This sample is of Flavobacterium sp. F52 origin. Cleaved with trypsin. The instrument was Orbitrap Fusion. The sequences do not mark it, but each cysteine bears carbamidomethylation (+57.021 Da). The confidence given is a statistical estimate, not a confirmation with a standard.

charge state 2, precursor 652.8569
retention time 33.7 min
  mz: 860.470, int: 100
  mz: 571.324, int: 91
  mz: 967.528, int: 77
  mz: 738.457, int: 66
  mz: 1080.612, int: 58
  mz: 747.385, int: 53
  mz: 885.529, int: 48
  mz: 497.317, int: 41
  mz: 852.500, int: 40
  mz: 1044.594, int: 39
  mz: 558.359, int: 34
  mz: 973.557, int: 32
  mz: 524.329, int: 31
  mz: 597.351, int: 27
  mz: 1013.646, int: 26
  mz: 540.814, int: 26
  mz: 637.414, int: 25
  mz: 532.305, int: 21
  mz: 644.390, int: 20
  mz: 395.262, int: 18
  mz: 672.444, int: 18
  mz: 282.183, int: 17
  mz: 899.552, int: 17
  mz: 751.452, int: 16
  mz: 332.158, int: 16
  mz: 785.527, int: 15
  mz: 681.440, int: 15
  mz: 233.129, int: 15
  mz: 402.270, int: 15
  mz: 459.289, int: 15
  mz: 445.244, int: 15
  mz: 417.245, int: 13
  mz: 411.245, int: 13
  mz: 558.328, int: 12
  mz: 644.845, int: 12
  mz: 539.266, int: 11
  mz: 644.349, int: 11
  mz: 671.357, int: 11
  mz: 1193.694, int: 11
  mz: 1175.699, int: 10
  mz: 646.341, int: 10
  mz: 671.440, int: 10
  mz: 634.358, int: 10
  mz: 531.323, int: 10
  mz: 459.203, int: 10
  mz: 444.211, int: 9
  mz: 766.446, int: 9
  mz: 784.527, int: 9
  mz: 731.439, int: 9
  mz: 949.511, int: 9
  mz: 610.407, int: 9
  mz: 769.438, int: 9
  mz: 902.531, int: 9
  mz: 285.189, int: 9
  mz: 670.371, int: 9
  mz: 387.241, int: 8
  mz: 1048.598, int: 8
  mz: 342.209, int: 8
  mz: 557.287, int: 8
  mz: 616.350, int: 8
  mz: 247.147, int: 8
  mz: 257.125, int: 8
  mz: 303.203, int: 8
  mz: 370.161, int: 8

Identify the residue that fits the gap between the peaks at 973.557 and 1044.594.
Taking the difference yields 71.037, in agreement with alanine (A), residue mass 71.037.

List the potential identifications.
YPAILTDEVVGK
Conf.: 99%
Close rivals: none

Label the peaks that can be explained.
a2 233.129
PAI internal 282.183
y3-H2O 285.189
y3 303.203
b3 332.158
PAIL internal 395.262
y4 402.270
b4 445.244
b5 558.328
y11 2+ 571.324
precursor-NH3 2+ 644.349
precursor-NH3 2+ 13C 644.845
y6 646.341
y7 747.385
y8 860.470
y9 973.557
y10 1044.594
Likely interfering peptide: KYIDIIVGGVVK [z=2] - y5 459.289, y6 558.359, y7 671.440, y8 784.527, y9 899.552, b8 902.531, y11 1175.699